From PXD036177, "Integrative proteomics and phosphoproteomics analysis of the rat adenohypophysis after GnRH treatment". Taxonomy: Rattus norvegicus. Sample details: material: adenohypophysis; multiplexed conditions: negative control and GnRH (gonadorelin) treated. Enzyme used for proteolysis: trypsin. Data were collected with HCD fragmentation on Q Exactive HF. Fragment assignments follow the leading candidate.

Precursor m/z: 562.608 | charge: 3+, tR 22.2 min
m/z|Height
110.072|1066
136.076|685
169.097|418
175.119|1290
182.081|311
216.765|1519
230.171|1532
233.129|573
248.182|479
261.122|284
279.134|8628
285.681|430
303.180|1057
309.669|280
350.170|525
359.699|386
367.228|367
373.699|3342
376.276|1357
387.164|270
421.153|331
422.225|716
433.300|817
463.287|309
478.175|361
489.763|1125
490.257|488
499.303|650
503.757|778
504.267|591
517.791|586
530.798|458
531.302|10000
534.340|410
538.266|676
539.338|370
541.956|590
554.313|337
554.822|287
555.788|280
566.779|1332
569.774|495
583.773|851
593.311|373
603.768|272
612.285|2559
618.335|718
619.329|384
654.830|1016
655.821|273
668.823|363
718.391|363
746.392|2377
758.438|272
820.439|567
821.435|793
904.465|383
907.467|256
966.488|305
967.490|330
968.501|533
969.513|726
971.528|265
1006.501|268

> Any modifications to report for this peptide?
Yes, specifically a TMT 6/10/11-plex tag on the N-terminus and carbamidomethylation on C7.

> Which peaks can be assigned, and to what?
y1 +Y (182.081); y2 +P (279.134); y3 +A (350.170); b1 +[+229.1629]-H (367.228); b3 +HN (618.335); b3^2 (309.669); b4 +Q (746.392); b4^2 (373.699); b5^2 +P (422.225); b6 +Y (1006.501); b6^2 (503.757); b7^2 +C[+57.0215] (583.773); b8^2 +G (612.285); b9^2 +I (668.823); y2-H2O (261.122); b8-NH3^2 (603.768); a4 (718.391); int PYC[+57.0215] (421.153); int PYC[+57.0215]G (478.175); imm. H (110.072); imm. Y (136.076); intact tag (230.171)

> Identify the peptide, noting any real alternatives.
[+229.1629]-HHNQPYC[+57.0215]GIAPY (near certain)

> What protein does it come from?
U1 small nuclear ribonucleoprotein 70 kDa (Snrnp70, F7FIU1), residues 33 to 44; the same sequence is also encoded elsewhere (other genes: 1).

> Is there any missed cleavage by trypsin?
There are none.

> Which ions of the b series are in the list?
b1, b3, b4, b5, b6, b7, b8 and b9.

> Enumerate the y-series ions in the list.
y1, y2 and y3.